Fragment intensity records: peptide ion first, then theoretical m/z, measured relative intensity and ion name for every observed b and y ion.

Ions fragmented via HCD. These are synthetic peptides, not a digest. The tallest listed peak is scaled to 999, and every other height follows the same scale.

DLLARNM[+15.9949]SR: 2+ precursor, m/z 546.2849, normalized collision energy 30
175.119   195 "y1"
229.118   284 "b2"
262.151   28 "y2"
342.195   102 "b6^2"
342.202   102 "b3"
375.687   24 "y6^2"
432.229   65 "y7^2"
459.229   58 "b8^2"
488.771   999 "y8^2"
569.341   64 "b5"
683.383   24 "b6"
917.451   36 "b8"

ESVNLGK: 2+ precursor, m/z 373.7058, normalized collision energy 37
147.113   999 "y1"
204.134   924 "y2"
216.134   13 "y4^2"
317.218   334 "y3"
431.261   280 "y4"
530.330   67 "y5"
617.362   29 "y6"

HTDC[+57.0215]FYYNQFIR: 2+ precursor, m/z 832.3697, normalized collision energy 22
175.119   182 "y1"
239.114   768 "b2"
354.141   159 "b3"
435.271   60 "y3"
661.240   182 "b5"
677.373   104 "y5"
763.840   174 "y11^2"
840.436   297 "y6"
987.367   90 "b7"
1003.500   308 "y7"
1150.568   94 "y8"
1310.599   298 "y9"
1425.626   999 "y10"
1489.620   199 "b11"
1526.673   404 "y11"

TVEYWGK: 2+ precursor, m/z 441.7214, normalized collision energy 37
147.113   242 "y1"
201.123   232 "b2"
204.134   425 "y2"
330.166   999 "b3"
390.214   395 "y3"
553.277   146 "y4"
682.320   231 "y5"
781.388   32 "y6"

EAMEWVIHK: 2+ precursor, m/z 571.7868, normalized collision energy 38
147.113   189 "y1"
201.087   387 "b2"
284.172   999 "y2"
332.127   71 "b3"
397.256   367 "y3"
406.227   12 "y6^2"
461.170   20 "b4"
471.747   24 "y7^2"
496.324   260 "y4"
647.249   14 "b5"
682.404   348 "y5"
811.446   213 "y6"
942.487   92 "y7"
1013.524   19 "y8"

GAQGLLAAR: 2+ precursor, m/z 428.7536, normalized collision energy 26
129.066   154 "b2"
175.119   54 "y1"
215.642   13 "y4^2"
246.156   113 "y2"
257.124   75 "b3"
272.184   12 "y5^2"
314.146   72 "b4"
317.193   325 "y3"
364.724   77 "y7^2"
400.243   12 "y8^2"
427.230   30 "b5"
430.277   447 "y4"
540.314   11 "b6"
543.361   181 "y5"
600.383   999 "y6"
728.441   162 "y7"

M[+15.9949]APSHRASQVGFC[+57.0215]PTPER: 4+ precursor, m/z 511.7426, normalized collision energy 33
175.119   376 "y1"
219.080   135 "b2"
300.161   78 "y5^2"
380.176   55 "y6^2"
380.186   55 "b11^3"
384.185   123 "b7^2"
401.214   855 "y3"
427.701   43 "b8^2"
491.730   365 "b9^2"
502.262   191 "y4"
541.264   205 "b10^2"
569.775   904 "b11^2"
599.315   999 "y5"
639.301   148 "y11^2"
643.309   293 "b12^2"
723.324   100 "b13^2"
759.345   77 "y6"
767.362   88 "b7"
982.452   39 "b9"
1138.542   70 "b11"

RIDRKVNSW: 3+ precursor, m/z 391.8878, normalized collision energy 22
205.097   354 "y1"
292.129   169 "y2"
335.211   27 "b5^2"
384.746   76 "b6^2"
385.219   92 "b3"
395.222   147 "y6^2"
441.767   562 "b7^2"
485.283   999 "b8^2"